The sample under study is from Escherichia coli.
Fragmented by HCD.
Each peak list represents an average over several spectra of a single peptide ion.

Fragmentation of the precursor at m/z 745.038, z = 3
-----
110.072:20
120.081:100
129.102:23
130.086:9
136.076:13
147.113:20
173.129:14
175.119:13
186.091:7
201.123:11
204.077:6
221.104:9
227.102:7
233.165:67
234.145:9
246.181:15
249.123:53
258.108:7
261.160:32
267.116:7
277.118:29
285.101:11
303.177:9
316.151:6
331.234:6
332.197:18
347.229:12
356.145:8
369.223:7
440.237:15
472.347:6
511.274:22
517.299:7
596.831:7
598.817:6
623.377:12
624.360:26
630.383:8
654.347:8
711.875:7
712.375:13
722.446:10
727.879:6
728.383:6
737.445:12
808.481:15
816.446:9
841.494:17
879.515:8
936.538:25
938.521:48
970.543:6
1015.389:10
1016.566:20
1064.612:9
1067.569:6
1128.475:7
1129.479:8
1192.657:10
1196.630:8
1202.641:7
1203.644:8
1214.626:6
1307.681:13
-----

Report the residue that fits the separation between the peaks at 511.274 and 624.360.
The gap comes to 113.086. The residue that fits is leucine or isoleucine (L/I), residue mass 113.084.

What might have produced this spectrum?
FIAASSSDFN[Deamidated]GAQGAAILAHQR
Est. probability: 0.99
Runners-up: none close

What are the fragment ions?
110.072 imm(H), 120.081 imm(F), 175.119 y1, 186.091 int. QG, 233.165 a2, 261.160 b2, 303.177 y2, 332.197 b3, 369.223 y6^2, 440.237 y3, 511.274 y4, 596.831 y12^2, 624.360 y5, 654.347 y13^2, 727.879 y14^2, 728.383 y14^2 isotope, 737.445 y6, 808.481 y7, 879.515 y8, 936.538 y9, 1192.657 y12, 1307.681 y13

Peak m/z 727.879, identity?
The peak at m/z 727.879 comes from y14^2, that is, the last 14 residues (FNGAQGAAILAHQR), charge 2+.

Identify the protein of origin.
D-allose kinase (alsK, P32718), residues 278 to 299.